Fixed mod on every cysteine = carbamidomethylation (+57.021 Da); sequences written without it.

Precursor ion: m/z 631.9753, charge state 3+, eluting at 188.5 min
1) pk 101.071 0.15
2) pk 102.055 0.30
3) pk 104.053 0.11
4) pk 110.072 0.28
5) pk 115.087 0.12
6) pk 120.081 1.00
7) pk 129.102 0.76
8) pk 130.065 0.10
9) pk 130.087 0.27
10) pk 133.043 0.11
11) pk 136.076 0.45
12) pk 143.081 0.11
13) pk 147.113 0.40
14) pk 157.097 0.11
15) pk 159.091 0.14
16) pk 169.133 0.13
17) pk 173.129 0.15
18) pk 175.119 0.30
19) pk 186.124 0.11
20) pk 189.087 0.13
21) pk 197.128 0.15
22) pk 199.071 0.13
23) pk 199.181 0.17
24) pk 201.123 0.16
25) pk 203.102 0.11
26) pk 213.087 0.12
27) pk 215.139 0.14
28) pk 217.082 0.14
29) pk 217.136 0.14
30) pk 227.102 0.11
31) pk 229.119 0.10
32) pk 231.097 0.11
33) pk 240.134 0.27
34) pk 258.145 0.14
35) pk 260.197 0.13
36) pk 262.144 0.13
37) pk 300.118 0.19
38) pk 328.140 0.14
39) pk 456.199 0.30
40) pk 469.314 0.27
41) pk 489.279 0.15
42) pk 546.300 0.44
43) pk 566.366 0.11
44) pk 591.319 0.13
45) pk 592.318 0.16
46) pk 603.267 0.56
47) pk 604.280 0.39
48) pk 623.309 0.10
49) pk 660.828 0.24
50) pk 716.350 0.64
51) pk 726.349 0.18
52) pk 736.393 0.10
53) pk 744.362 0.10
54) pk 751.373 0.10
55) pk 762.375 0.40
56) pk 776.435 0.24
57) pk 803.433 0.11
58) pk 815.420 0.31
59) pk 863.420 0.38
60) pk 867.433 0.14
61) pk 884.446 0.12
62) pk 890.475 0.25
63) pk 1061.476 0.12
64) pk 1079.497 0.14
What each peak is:
175.12,y1 +R
489.28,y4 +NIS
546.30,y5 +G
762.38,y7 +ES
863.42,y8 +T
1079.50,y10 +SE
328.14,b2 +(+43.01)-FH
456.20,b3 +Q
603.27,b4 +F
716.35,b5 +L
815.42,b6 +V
744.36,y7-18
884.45,b7-18
101.07,imm. Q
102.06,imm. E
110.07,imm. H
120.08,imm. F
Top candidate: (+43.01)-FHQFLVSETESGNISR
Confidence: 99%
Chemical formula: C82H124N24O28; Bond coverage: 10 of 15; From protein: RNA cytosine C(5)-methyltransferase NSUN2 (NSUN2, Q08J23); Location: 145-160; Measured neutral mass: 1892.904 Da

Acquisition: The sample under study is from Homo sapiens. Recorded for this sample: material: cell line; strain: KURAMOCHI. Digested with trypsin. These are HCD spectra.